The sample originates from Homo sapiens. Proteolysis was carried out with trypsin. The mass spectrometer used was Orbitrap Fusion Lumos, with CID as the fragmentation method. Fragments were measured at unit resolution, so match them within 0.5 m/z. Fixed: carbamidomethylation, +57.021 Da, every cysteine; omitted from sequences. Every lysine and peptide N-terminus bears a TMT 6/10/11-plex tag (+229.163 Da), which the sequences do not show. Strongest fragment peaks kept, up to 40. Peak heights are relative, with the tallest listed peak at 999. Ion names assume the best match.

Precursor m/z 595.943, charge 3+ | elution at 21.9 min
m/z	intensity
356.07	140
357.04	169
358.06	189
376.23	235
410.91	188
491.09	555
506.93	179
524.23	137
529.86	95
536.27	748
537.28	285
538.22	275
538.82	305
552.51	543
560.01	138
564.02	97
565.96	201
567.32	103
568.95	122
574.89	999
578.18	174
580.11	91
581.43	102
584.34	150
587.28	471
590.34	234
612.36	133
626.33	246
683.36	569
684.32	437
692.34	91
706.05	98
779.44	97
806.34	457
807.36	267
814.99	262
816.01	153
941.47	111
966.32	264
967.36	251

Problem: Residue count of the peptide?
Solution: Length: 10 residues.

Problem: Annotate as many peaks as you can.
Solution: 574.89 y7-H2O(2+), 536.27 y2, 683.36 y3, 491.09 y5(2+), 552.51 b7(2+), 806.34 b5, 537.28 y2 iso1, 807.36 b5 iso1, 966.32 b6, 376.23 y1, 410.91 y4(2+), 706.05 b9(2+)

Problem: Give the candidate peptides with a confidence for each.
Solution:
- TECGECHFCK [99%]

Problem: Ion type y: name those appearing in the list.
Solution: y1, y2, y3, y4 and y5.